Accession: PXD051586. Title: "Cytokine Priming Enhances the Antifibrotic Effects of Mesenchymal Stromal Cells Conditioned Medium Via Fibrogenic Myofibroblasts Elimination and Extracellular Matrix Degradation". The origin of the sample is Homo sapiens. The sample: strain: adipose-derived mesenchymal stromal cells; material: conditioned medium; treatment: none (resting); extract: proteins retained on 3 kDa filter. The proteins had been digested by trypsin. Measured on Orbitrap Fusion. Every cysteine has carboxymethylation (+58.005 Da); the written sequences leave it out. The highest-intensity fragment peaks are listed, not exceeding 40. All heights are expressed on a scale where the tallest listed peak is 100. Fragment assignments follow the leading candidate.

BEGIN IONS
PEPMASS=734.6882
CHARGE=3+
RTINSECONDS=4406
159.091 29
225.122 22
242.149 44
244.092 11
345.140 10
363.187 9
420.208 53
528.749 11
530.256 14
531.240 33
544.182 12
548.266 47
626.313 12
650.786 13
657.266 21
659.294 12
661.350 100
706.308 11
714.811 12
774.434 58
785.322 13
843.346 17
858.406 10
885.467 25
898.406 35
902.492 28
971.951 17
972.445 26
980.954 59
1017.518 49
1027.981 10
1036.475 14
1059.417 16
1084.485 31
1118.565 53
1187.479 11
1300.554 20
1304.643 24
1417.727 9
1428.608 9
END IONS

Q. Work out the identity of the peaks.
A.
| m/z | ion |
|---|---|
| 363.187 | y3 +SEK |
| 420.208 | y4 +G |
| 548.266 | y5 +Q |
| 661.350 | y6 +L |
| 774.434 | y7 +L |
| 902.492 | y8 +Q |
| 1017.518 | y9 +D |
| 1118.565 | y10 +T |
| 1304.643 | y11 +W |
| 1417.727 | y12 +L |
| 858.406 | y14++ +HC |
| 980.954 | y17++ +SGT |
| 242.149 | b2 +LQ |
| 785.322 | b7 |
| 898.406 | b8 +L |
| 1084.485 | b9 +W |
| 1300.554 | b11 +TD |
| 650.786 | b11++ |
| 1428.608 | b12 +Q |
| 714.811 | b12++ |
| 530.256 | y5-H2O |
| 531.240 | y5-NH3 |
| 885.467 | y8-NH3 |
| 971.951 | y17-H2O++ |
| 972.445 | y17-NH3++ |
| 1036.475 | y18-NH3++ |
| 225.122 | b2-NH3 |
| 244.092 | int. DQ |
| 345.140 | int. TDQ |
| 159.091 | immonium W |

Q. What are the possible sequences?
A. LQSGTHCLWTDQLLQGSEK
Match confidence: confident
Not ruled out: -

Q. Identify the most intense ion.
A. The peak at m/z 661.350 is y6: the last 6 residues (LQGSEK), charge 1+.

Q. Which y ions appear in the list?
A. y3, y4, y5, y6, y7, y8, y9, y10, y11, y12, y14 and y17.

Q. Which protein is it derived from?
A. Metalloproteinase inhibitor 1 (TIMP1, P01033), residues 162 to 180.